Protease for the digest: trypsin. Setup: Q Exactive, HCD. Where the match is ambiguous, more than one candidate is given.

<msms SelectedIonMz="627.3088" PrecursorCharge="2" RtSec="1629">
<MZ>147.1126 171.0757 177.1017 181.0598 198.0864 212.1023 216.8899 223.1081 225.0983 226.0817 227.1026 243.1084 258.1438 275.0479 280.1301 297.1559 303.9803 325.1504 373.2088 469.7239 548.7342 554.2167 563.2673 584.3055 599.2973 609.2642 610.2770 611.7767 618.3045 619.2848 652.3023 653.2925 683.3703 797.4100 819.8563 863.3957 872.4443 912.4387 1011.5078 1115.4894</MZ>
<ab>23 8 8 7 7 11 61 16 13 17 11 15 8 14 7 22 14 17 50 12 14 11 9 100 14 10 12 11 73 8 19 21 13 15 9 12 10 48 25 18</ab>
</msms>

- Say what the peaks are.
  147.1126	y1 +K
373.2088	y3 +PE
584.3055	y5 +PN
683.3703	y6 +V
797.4100	y7 +N
912.4387	y8 +D
1011.5078	y9 +V
243.1084	b2 +QN
258.1438	y2-H2O
225.0983	b2-H2O
226.0817	b2-NH3
325.1504	b3-NH3
554.2167	b5-NH3
652.3023	b6-H2O
653.2925	b6-NH3
863.3957	b8-H2O
618.3045	parent-H2O 2+
212.1023	int PN
227.1026	int PE

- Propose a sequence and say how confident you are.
  QNVDNVPNPEK
Assignment confidence: 0.99

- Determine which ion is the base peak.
  Identity of m/z 584.3055: y5 - the last 5 residues (PNPEK), charge 1+.

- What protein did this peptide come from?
  SR-related CTD associated factor 8 (SCAF8, A0AAA9T6R9), residues 1204 to 1214.